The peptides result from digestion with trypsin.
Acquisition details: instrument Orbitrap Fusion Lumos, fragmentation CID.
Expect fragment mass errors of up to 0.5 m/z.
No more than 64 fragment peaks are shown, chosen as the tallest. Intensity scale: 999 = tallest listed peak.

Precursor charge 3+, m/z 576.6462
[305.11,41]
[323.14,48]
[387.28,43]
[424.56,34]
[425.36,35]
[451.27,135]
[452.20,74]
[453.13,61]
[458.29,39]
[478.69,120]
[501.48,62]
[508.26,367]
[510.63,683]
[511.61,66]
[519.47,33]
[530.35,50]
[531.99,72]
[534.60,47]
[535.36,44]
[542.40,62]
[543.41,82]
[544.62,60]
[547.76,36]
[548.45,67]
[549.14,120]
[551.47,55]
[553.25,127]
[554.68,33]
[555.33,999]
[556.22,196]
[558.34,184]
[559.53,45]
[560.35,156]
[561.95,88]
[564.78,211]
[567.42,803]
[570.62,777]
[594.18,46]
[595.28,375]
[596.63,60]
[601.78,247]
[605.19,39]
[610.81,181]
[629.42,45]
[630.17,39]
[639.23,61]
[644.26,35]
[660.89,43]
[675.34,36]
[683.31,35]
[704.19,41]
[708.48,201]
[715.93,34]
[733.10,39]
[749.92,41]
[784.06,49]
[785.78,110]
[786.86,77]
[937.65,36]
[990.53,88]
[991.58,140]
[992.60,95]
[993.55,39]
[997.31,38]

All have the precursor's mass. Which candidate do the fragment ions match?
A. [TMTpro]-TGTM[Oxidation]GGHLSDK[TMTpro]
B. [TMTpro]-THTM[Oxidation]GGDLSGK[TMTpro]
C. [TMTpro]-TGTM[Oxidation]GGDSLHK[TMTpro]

B, that is, [TMTpro]-THTM[Oxidation]GGDLSGK[TMTpro]. Looking at matched b and y ions, we get 4 for A, 15 for B and 4 for C.

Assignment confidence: 99%
Ions assigned: b8++ 567.42 | precursor-H2O+++ 570.62 | b7++ 510.63 | y3 595.28 | y2 508.26 | b9-H2O++ 601.78 | y4 708.48 | b8-H2O++ 558.34 | b9++ 610.81 | y1 451.27 | b2 543.41 | b10++ 639.23 | b3 644.26